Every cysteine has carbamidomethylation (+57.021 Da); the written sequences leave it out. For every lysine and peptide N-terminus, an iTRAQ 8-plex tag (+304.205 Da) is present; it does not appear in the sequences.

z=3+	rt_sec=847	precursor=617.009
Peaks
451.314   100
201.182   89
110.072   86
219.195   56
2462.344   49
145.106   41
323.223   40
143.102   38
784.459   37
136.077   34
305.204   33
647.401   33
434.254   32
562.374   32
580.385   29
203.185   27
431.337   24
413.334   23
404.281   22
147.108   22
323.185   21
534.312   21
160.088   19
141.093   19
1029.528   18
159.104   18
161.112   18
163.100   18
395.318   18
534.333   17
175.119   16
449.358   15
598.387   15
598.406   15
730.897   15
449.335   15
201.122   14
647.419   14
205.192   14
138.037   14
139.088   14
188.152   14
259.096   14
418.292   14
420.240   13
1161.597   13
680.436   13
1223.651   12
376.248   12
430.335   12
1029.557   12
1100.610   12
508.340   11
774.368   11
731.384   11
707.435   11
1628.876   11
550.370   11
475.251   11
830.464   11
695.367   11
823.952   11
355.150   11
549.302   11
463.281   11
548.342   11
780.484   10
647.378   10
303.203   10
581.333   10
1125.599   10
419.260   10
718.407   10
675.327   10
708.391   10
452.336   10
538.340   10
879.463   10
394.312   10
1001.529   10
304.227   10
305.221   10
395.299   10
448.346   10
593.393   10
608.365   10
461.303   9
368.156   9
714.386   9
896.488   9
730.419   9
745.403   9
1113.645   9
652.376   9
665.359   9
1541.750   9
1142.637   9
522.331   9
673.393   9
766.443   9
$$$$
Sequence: SAALHMNINAAK, near certain, 99%
Calculated mass: 1848.0501 Da
Share of listed intensity explained: 19%
Backbone bonds with an ion: 8 of 11
Organism: Arachis hypogaea
Order not shown by the fragments: S1-A2, M6-N7
What each peak is:
* 451.314 = y1
* 593.393 = y3
* 707.435 = y4
* 463.281 = b2
* 534.312 = b3
* 647.401 = b4
* 784.459 = b5
* 1029.557 = b7
* 1142.637 = b8
* 766.443 = b5-H2O
* 1125.599 = b8-NH3
* 110.072 = H immonium

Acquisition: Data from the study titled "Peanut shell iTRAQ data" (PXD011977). Taxonomy: Arachis hypogaea. Proteolysis was carried out with trypsin. The peptides were measured on TripleTOF 5600.